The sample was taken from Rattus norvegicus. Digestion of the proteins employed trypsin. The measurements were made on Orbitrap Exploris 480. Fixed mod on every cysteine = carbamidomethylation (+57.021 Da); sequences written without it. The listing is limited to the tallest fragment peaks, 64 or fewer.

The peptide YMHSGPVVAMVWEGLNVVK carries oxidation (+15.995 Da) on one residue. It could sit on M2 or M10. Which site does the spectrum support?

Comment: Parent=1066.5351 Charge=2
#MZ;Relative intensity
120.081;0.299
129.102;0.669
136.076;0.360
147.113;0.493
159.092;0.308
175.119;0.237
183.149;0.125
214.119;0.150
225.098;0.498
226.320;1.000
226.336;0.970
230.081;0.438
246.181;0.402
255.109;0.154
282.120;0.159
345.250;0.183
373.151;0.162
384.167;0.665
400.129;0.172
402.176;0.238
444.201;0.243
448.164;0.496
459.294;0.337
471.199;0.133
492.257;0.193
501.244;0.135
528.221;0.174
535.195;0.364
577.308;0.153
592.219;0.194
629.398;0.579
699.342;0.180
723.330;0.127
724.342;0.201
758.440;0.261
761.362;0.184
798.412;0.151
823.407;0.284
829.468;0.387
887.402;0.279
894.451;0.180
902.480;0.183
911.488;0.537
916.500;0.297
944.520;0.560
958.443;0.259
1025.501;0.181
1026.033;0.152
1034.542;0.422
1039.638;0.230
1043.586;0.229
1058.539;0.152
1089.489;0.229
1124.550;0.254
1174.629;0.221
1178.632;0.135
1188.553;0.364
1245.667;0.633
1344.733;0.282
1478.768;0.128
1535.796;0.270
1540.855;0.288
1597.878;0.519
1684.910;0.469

With the modification at M2, the peptide reads YM[+15.9949]HSGPVVAMVWEGLNVVK. Looking at y17 2+ at 911.488, y11 at 1245.667 and y15 at 1597.878, the match is with M2, not with M10.

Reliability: 0.99
Fragment ions:
y1-H2O 129.102
b3-CH4SO 384.167
y11 1245.667
y6 629.398
y8 944.520
y17 2+ 911.488
y15 1597.878
int(HS) 225.098
b3 448.164
y1 147.113
y16 1684.910
prec-CH4SO 2+ 1034.542
y2 246.181
b4 535.195
b11 1188.553
Imm-Y 136.076
y4 459.294
Imm-W 159.092
y14 1540.855
b8-CH4SO 823.407
y12 1344.733
b8 887.402
y7 758.440
b9 958.443
b11-CH4SO 1124.550
b10 1089.489
y9 1043.586
y10 1174.629
b7-CH4SO 724.342
b5 592.219
y3 345.250
y17-H2O 2+ 902.480
b9-CH4SO 894.451
b5-CH4SO 528.221
int(WEG) 373.151
int(HSG) 282.120
int(NV) 214.119
b4-CH4SO 471.199